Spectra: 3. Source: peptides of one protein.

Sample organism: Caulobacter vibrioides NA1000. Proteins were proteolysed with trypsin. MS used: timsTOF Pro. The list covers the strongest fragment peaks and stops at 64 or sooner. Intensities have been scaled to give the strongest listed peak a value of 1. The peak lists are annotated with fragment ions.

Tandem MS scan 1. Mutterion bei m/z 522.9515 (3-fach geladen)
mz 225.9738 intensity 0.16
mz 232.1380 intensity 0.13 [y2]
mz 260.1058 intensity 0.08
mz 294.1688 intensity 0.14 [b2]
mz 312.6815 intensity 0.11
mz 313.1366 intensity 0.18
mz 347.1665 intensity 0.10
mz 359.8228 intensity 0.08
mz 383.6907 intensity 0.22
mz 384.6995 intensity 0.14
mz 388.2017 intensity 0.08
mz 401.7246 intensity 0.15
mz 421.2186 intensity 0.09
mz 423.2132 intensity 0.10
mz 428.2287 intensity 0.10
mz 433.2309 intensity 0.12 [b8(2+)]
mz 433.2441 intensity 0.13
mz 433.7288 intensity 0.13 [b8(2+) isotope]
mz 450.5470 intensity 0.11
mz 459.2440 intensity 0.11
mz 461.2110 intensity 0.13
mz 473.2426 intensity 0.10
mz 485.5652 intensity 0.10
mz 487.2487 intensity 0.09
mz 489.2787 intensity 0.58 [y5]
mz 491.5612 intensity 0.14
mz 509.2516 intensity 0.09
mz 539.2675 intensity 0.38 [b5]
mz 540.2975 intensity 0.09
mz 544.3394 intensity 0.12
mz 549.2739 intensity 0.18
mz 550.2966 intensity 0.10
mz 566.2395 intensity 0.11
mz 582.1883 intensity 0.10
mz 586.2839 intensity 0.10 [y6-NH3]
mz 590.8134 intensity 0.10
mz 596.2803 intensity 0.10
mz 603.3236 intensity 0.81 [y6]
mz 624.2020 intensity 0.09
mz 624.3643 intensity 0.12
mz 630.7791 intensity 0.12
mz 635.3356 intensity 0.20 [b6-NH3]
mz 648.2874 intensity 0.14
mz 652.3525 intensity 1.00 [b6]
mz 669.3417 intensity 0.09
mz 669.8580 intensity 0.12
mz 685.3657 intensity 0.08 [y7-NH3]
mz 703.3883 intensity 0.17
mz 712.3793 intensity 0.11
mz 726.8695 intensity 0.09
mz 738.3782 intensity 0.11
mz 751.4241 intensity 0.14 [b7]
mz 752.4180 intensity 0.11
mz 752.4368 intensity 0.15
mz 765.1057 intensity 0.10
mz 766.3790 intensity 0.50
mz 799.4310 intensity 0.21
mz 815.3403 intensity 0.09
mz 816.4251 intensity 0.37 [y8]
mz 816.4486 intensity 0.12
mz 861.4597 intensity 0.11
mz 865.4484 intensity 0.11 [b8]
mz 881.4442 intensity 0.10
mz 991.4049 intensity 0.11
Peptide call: RHSSALVNVNGSIGR
Estimated probability: 0.99
Other possibilities: -

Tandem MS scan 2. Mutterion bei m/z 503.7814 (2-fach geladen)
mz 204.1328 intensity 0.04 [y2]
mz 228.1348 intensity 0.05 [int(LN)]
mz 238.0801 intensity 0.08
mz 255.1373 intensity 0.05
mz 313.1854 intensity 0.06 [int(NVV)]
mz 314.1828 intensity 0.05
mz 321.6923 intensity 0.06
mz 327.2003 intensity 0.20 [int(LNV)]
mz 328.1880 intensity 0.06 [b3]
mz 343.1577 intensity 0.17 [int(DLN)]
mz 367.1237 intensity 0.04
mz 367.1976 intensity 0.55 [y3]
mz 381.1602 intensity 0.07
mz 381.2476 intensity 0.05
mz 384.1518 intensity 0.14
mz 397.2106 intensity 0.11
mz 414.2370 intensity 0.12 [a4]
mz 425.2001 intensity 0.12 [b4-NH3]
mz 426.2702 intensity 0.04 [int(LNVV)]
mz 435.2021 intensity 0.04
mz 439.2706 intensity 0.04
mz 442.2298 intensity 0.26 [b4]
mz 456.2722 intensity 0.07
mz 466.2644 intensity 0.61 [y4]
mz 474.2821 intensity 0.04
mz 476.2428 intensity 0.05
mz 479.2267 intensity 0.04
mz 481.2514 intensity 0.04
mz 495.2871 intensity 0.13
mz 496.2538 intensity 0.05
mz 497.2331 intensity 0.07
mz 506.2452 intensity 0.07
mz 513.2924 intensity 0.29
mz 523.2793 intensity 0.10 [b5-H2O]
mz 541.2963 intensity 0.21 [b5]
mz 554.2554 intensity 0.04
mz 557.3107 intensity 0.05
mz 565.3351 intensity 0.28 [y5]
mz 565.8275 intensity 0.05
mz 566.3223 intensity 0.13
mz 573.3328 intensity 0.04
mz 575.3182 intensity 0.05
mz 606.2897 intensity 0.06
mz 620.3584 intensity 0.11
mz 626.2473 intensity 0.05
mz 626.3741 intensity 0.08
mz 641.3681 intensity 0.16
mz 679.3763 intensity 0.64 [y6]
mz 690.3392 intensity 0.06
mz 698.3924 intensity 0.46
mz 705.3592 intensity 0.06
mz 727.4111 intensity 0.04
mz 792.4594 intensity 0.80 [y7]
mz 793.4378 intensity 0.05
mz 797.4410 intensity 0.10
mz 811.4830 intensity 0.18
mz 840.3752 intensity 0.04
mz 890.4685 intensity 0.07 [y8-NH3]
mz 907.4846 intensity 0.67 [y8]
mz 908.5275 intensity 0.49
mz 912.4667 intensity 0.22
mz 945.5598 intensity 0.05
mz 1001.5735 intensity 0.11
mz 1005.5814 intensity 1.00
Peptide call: VDLNVVYGK
Estimated probability: 0.99
Other possibilities: -

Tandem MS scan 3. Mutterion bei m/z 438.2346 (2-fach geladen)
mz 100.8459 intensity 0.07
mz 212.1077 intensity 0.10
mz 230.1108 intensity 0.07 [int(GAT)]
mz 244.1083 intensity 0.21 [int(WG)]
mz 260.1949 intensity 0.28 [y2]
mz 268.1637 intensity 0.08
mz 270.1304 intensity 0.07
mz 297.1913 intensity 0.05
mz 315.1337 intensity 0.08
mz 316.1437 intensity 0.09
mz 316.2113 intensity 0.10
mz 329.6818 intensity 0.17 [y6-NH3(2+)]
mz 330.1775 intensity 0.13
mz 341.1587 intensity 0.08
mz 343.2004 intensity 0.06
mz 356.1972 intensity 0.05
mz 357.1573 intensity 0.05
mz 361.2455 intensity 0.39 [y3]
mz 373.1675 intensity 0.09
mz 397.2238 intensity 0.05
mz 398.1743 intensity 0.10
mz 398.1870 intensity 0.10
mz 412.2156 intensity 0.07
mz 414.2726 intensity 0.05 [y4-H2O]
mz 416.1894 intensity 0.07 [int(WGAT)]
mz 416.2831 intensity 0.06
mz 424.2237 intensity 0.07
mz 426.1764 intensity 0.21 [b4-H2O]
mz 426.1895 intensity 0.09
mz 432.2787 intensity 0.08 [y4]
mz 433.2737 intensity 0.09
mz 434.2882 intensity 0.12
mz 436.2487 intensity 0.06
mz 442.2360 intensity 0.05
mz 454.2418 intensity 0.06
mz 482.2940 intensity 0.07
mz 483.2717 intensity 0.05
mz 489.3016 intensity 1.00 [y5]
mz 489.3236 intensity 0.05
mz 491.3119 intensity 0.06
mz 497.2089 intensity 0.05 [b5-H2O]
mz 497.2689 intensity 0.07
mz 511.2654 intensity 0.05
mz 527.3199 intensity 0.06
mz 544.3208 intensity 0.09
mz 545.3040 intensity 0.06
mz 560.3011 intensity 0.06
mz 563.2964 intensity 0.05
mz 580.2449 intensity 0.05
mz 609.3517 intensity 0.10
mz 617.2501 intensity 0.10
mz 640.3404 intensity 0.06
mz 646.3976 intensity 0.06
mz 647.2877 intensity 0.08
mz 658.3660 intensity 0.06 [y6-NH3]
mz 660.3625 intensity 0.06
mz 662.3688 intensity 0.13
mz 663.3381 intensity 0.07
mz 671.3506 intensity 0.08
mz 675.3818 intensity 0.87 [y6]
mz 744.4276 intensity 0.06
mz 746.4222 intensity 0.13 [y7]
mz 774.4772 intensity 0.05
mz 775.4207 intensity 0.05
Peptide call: EAWGATLK
Estimated probability: 0.99
Other possibilities: -

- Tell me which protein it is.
  TonB-dependent outer membrane receptor (CCNA_01738, A0A0H3C848).

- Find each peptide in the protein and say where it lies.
  RHSSALVNVNGSIGR (118-132), VDLNVVYGK (343-351), EAWGATLK (712-719).

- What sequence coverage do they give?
  Of the 809 residues in the protein, the peptides cover 32, or 4%.